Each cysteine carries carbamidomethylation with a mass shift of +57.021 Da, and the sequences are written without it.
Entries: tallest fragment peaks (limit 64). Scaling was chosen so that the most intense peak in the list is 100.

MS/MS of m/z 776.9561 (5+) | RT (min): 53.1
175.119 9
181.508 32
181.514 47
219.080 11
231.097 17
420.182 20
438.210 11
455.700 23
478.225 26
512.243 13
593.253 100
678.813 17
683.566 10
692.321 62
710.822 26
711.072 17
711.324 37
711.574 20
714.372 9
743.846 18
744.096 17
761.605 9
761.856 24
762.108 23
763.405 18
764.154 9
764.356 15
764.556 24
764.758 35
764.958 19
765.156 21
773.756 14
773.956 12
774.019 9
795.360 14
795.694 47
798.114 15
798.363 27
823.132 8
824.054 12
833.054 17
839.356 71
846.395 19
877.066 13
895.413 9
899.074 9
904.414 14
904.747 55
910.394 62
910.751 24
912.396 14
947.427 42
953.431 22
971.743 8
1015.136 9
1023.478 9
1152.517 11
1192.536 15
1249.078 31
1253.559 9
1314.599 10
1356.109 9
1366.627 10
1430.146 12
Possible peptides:
#1 NSHVAVAIDKDLYVMMGDHDGDLMTELAM(ox)VDTSDR	highly likely, 90%
Elemental formula: C161H258N44O59S4
Explained intensity: 49%
Bond coverage: 13 of 34
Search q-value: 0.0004
Fragment ions: 175.119 [y1], 219.080 [internal-AM(ox)], 231.097 [internal-TE], 420.182 [y7++], 438.210 [b4], 455.700 [y8++], 478.225 [y4], 512.243 [y9++], 593.253 [y5], 692.321 [y6], 763.405 [b14++], 764.154 [precursor-CH4SO^5], 764.356 [precursor-CH4SO^5 M+1], 764.556 [precursor-CH4SO^5 M+2], 764.758 [precursor-CH4SO^5 M+3], 795.360 [b22+++], 833.054 [b23+++], 839.356 [y7], 846.395 [y8-CH4SO], 910.394 [y8], 953.431 [b26+++], 1023.478 [y9], 1152.517 [y10], 1192.536 [b22++], 1249.078 [b23++], 1253.559 [y11], 1314.599 [b24++], 1356.109 [b25-H2O++]

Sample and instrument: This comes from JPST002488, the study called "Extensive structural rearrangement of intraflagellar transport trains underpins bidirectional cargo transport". Species of origin: Chlamydomonas reinhardtii. Recorded for this sample: strain: CC-4422 (dhc1b-3, mt+); genotype: dhc1b-3 temperature-sensitive dynein-2 heavy chain mutant; material: cilia; treatment: 34 °C for 10 hours, in situ DSSO cross-linking; medium: Tris-acetate-phosphate (TAP); extract: DSSO cross-linked peptides, size exclusion chromatography fraction; fraction: SEC A4. The protein sample was treated with trypsin for digestion. Instrument used: Orbitrap Eclipse.